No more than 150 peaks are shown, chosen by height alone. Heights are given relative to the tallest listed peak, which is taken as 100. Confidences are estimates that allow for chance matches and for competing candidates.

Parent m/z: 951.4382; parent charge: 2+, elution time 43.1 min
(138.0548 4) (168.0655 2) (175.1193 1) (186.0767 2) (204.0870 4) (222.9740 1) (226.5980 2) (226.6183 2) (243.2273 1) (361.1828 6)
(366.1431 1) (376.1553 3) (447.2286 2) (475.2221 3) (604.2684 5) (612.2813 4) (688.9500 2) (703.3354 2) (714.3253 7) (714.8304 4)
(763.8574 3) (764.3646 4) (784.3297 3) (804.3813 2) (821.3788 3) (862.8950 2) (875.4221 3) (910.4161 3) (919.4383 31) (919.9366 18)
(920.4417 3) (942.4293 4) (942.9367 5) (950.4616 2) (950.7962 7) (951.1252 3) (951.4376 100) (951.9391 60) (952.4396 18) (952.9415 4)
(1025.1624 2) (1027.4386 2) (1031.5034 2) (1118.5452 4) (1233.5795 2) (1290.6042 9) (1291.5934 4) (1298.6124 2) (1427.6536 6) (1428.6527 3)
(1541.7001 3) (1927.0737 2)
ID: LM[Oxidation]DVHGDSGVATVGADGER
Conf.: 99%
Mods: oxidation on M2; Molecular formula: C76H124N24O31S; Calculated mass: 1900.8585 Da; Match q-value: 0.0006; Stretches of unproven order: L1-M2, G9-V10, G14-D16, G17-E18
Labelled peaks: 175.1193 (y1) | 361.1828 (y3) | 376.1553 (b3) | 447.2286 (a4) | 475.2221 (b4) | 604.2684 (y6) | 612.2813 (b5) | 703.3354 (y7) | 714.3253 (y15^2) | 714.8304 (y15^2+i) | 763.8574 (y16^2) | 764.3646 (y16^2+i) | 784.3297 (b7) | 804.3813 (y8) | 821.3788 (y17^2) | 875.4221 (y9) | 919.4383 (precursor-CH4SO^2) | 919.9366 (precursor-CH4SO^2+i) | 920.4417 (precursor-CH4SO^2+2i) | 942.4293 (precursor-H2O^2) | 942.9367 (precursor-H2O^2+i) | 951.4376 (precursor^2) | 951.9391 (precursor^2+i) | 952.4396 (precursor^2+2i) | 952.9415 (precursor^2+3i) | 1027.4386 (b10) | 1031.5034 (y11) | 1118.5452 (y12) | 1233.5795 (y13) | 1290.6042 (y14) | 1298.6124 (b13) | 1427.6536 (y15) | 1428.6527 (y15+i) | 1541.7001 (b16)

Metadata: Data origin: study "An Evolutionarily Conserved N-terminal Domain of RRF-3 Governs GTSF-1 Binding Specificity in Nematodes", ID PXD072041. Species in the dataset: Caenorhabditis briggsae and Pristionchus pacificus. Sample details: material: whole animals (gravid adults); genotype: wild type; treatment: IgG control (rabbit IgG); time: adult; extract: immunoprecipitation. Protease used: trypsin. How were the spectra acquired? On Q Exactive Plus, using HCD.